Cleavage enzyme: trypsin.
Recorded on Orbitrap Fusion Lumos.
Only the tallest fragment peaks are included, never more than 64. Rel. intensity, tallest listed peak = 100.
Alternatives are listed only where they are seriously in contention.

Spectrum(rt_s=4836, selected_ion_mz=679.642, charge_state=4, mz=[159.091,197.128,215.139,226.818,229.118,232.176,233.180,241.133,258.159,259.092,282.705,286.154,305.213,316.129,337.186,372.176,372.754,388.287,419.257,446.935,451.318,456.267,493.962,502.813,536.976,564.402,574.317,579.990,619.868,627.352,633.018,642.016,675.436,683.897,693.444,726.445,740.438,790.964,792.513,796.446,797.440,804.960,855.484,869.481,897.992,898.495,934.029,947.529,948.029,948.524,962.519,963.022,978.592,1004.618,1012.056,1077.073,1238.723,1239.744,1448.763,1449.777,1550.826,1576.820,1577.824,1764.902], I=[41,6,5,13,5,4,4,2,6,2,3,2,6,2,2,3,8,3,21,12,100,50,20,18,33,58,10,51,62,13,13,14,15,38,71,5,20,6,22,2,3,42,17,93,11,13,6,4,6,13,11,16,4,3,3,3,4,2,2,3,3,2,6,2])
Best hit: [TMTpro]-LAVRPYPHQLEEWVELK[TMTpro]
Assignment confidence: 99%
Lower-ranked matches: none
Cleavages seen: 11 of 16
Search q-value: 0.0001
Precursor neutral mass: 2714.539 Da
Residues whose order the peaks leave open: L1-R4, P5-Y6, P7-H8
Ions assigned:
W immonium: 159.09
VE internal: 229.12
WV-CO internal: 258.16
EE internal: 259.09
y2 2+: 282.71
WV internal: 286.15
whole tag: 305.21
EW internal: 316.13
LEE internal: 372.18
b4 2+: 372.75
y1: 451.32
b9 3+: 456.27
b10 3+: 493.96
b6 2+: 502.81
b11 3+: 536.98
y2: 564.40
b12 3+: 579.99
b8 2+: 619.87
b13 3+: 642.02
y3-H2O: 675.44
b9 2+: 683.90
y3: 693.44
b10 2+: 740.44
y4: 792.51
b11-NH3 2+: 796.45
b11 2+: 804.96
b12 2+: 869.48
b13 2+: 962.52
b13 2+ iso1: 963.02
y5: 978.59
b6: 1004.62
b14 2+: 1012.06
b8: 1238.72